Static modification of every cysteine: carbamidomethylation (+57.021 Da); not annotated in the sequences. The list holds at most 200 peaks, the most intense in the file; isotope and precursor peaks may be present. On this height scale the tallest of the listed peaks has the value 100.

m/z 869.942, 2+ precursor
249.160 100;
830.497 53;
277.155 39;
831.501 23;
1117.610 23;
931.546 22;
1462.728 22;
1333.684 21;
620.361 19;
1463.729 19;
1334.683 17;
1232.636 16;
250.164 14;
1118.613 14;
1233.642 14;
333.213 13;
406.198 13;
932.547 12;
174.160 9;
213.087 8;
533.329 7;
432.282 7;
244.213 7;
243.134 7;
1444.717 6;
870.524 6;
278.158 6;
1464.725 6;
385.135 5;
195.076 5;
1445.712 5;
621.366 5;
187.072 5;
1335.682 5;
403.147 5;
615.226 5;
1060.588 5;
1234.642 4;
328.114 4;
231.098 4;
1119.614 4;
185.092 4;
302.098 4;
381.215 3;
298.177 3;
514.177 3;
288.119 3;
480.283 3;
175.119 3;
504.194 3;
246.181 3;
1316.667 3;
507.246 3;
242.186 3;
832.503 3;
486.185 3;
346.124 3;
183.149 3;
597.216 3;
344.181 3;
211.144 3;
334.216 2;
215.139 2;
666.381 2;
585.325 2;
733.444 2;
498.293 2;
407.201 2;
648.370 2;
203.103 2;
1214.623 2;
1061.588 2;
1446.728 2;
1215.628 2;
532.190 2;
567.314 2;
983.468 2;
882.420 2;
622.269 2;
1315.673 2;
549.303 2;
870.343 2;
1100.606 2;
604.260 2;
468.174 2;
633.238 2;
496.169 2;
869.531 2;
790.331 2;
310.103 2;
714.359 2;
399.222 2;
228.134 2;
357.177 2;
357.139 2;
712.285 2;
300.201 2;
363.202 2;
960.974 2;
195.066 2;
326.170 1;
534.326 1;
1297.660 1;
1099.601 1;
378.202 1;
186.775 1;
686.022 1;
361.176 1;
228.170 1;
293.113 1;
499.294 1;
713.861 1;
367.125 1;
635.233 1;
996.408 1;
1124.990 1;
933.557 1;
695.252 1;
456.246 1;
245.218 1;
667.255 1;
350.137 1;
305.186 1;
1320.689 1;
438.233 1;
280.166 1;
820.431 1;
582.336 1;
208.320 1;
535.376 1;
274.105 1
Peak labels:
- y2, 246.181
- y3, 333.213
- y4, 432.282
- y5, 533.329
- y6, 620.361
- y7, 733.444
- y8, 830.497
- y9, 931.546
- y10, 1060.588
- y11, 1117.610
- y12, 1232.636
- y13, 1333.684
- y14, 1462.728
- b2, 277.155
- b3, 406.198
- b4, 507.246
- b5, 622.269
- y2-H2O, 228.170
- y11-H2O, 1099.601
- y12-H2O, 1214.623
- y13-H2O, 1315.673
- y13-NH3, 1316.667
- y14-H2O, 1444.717
- b5-H2O, 604.260
- b7-H2O, 790.331
- a2, 249.160
- a3, 378.202
- int(PI-CO), 183.149
- int(GE), 187.072
- int(ET-CO), 203.103
- int(PI), 211.144
- int(ET-H2O), 213.087
- int(IE-CO), 215.139
- int(ET), 231.098
- int(IE), 243.134
- int(TDG), 274.105
- int(PIS-H2O), 280.166
- int(GET), 288.119
- int(PIS), 298.177
- int(DGE), 302.098
- int(IET-H2O), 326.170
- int(ETD-H2O), 328.114
- int(IET), 344.181
- int(ETD), 346.124
- int(TPIS), 399.222
- int(ETDG), 403.147
- int(PISTV), 498.293
- int(PISTVS), 585.325
- a2 isotope, 250.164
- b2 isotope, 278.158
- y3 isotope, 334.216
- b3 isotope, 407.201
- int(PISTV) isotope, 499.294
- y6 isotope, 621.366
- y8 isotope, 831.501
- y8 2nd isotope, 832.503
- y9 isotope, 932.547
- y9 2nd isotope, 933.557
- y10 isotope, 1061.588
- y11-H2O isotope, 1100.606
- y11 isotope, 1118.613
- y11 2nd isotope, 1119.614
- y12-H2O isotope, 1215.628
- y12 isotope, 1233.642
- y12 2nd isotope, 1234.642
- y13 isotope, 1334.683
- y13 2nd isotope, 1335.682
- y14-H2O isotope, 1445.712
- y14 isotope, 1463.729
- y14 2nd isotope, 1464.725
Potential peptides:
- YIETDGETPISTVSVK [confident, 99%]
Elemental formula: C76H123N17O29; Theoretical neutral mass: 1737.8673 Da; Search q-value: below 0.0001

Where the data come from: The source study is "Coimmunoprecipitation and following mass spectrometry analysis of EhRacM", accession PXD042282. The material is from Entamoeba histolytica HM-1:IMSS. Sample details: strain: HM-1:IMSS; material: trophozoites; genotype: HA-EhRacM overexpression; treatment: DSP crosslinking; medium: BIS medium; extract: anti-HA co-immunoprecipitation eluate. The digesting enzyme was trypsin. These spectra were measured on Orbitrap Fusion Lumos.